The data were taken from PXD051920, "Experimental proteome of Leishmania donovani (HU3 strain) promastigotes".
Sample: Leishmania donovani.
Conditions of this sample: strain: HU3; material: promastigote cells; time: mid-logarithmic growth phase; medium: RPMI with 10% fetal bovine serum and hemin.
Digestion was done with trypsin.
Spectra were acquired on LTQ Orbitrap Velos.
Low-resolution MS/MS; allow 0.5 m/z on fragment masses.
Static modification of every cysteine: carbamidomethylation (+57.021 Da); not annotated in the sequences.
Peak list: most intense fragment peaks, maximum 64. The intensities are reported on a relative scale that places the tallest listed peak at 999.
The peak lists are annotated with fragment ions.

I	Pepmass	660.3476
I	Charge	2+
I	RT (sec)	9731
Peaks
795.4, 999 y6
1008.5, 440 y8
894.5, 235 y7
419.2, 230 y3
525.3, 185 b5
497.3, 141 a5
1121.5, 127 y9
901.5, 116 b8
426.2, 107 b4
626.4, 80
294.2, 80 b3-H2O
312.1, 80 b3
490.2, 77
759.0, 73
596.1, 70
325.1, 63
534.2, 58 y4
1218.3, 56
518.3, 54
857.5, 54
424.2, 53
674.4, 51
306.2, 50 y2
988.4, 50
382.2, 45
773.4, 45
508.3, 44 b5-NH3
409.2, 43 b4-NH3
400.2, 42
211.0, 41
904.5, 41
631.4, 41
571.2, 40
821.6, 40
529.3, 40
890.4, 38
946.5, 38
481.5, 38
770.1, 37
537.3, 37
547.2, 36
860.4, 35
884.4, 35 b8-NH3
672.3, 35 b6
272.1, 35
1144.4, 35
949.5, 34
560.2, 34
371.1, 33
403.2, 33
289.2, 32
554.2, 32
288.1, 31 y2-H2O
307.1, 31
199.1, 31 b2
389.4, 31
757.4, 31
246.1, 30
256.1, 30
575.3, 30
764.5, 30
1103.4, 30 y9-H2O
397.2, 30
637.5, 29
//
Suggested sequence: TPLNVFNDLMR
Match probability: 99%
Other candidates: none
Modified residues: none | Molecular formula: C58H94N16O17S | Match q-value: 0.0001 | Measured neutral mass: 1318.681 Da | Residues the ladder does not order: T1-P2, M10-R11